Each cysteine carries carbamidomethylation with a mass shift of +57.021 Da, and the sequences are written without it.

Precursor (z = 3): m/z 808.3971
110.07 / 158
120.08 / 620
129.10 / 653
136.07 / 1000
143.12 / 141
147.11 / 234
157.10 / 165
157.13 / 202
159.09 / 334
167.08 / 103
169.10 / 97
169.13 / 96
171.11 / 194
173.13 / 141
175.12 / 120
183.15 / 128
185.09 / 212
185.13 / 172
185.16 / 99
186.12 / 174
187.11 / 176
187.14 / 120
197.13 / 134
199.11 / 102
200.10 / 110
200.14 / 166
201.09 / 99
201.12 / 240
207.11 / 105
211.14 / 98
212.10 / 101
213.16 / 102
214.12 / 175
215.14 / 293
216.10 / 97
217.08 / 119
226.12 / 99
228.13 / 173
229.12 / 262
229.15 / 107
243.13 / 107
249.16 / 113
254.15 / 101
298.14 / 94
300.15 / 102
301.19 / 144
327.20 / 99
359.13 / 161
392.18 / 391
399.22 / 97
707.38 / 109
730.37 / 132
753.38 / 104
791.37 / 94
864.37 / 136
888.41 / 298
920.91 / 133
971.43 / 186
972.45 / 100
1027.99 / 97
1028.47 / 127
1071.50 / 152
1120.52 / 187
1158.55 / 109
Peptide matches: {"LAPSLTLGCGSWGGNSISENVGPK + a sodium ion in place of a proton (+21.982 Da) (site open)": "low"}
Precursor neutral mass: 2422.169 Da
Explained peaks: 129.10 y1-H2O, 147.11 y1, 157.13 a2, 159.09 imm(W), 185.13 b2, 301.19 y3, 864.37 y17(2+), 920.91 y18(2+), 971.43 y19(2+), 1027.99 y20(2+), 1071.50 y21(2+)

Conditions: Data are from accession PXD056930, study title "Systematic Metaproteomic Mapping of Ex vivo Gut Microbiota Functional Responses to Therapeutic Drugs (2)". Protease: trypsin. MS instrument: Orbitrap Exploris 480 | fragmentation: HCD.